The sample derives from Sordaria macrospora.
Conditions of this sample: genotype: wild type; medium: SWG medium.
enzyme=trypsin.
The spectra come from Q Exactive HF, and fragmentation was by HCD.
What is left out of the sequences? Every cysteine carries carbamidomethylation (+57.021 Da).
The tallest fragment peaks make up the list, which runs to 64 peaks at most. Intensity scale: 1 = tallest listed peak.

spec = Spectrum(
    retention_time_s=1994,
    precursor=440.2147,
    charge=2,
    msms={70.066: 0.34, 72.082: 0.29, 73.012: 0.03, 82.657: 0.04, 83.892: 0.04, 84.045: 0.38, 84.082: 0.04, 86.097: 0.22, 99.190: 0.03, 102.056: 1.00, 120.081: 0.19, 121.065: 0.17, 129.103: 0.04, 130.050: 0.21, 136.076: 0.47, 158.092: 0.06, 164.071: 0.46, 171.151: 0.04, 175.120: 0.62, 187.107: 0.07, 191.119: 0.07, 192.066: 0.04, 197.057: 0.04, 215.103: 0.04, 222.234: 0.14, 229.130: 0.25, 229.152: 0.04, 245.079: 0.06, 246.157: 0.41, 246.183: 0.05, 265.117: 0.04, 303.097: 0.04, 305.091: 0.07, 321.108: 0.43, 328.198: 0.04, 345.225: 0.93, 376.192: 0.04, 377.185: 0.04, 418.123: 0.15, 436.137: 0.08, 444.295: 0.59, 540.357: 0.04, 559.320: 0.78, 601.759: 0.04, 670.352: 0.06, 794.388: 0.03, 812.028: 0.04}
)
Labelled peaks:
* 72.082 = immonium V
* 84.045 = immonium E-H2O
* 102.056 = immonium E
* 136.076 = immonium Y
* 158.092 = y1-NH3
* 164.071 = a1
* 175.120 = y1
* 187.107 = internal DV-CO
* 192.066 = b1
* 215.103 = internal DV
* 229.130 = y2-NH3
* 245.079 = internal ED
* 246.157 = y2
* 303.097 = b2-H2O
* 321.108 = b2
* 328.198 = y3-NH3
* 345.225 = y3
* 418.123 = b3-H2O
* 436.137 = b3
* 444.295 = y4
* 559.320 = y5
* 670.352 = y6-H2O
Best match: (fo)-YEDVVAR
Est. probability: 90%
Mods: formylation on the N-terminus
Monoisotopic mass: 878.4134 Da
Share of listed intensity explained: 78%
Bond coverage: 6 of 6
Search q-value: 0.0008
Source protein: 60S ribosomal protein L16 (SMACR_03924, A0A8S9A469)
Location: 151-157
Species: Sordaria macrospora
Neutral mass: 878.415 Da